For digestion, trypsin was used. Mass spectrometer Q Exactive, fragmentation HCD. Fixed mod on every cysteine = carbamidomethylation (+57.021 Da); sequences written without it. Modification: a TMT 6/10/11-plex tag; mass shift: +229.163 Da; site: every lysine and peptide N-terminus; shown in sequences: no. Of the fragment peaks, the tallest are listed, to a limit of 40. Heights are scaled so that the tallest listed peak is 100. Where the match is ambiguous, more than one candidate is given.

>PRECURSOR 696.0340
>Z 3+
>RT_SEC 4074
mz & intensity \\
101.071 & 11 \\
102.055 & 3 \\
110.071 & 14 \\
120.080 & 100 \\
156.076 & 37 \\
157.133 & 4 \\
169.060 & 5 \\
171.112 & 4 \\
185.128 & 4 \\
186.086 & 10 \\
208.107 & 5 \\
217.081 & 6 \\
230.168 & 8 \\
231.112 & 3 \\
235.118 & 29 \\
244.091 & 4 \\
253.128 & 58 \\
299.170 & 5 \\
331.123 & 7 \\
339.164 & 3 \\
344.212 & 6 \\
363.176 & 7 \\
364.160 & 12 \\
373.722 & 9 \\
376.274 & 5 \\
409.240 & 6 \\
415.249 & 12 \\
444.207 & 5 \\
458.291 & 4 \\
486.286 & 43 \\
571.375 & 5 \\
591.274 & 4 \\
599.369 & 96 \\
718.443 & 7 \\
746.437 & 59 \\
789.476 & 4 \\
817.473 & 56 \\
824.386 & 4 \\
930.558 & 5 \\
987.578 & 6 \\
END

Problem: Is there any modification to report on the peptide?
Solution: No, none to report.

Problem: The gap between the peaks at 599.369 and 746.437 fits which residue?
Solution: The step is 147.068; phenylalanine (F) has residue mass 147.068 and matches it.

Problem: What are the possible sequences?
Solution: NAALFALGQFSENLQPH - high

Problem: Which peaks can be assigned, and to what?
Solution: 101.071 is immonium Q; 102.055 is immonium E; 110.071 is immonium H; 120.080 is immonium F; 156.076 is y1; 157.133 is internal-AL-CO; 171.112 is internal-LG; 185.128 is internal-AL; 186.086 is internal-GQ; 217.081 is internal-SE; 230.168 is intact tag; 235.118 is y2-H2O; 244.091 is internal-EN; 253.128 is y2; 299.170 is internal-LGQ; 331.123 is internal-SEN; 344.212 is b1; 363.176 is y3-H2O; 364.160 is y3-NH3; 415.249 is b2; 444.207 is internal-SENL; 458.291 is a3; 486.286 is b3; 571.375 is a4; 599.369 is b4; 718.443 is a5; 746.437 is b5; 789.476 is a6; 817.473 is b6; 824.386 is y7; 930.558 is b7; 987.578 is b8

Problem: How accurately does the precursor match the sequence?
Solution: Theory gives m/z 696.0355; the error is then -2.1 ppm.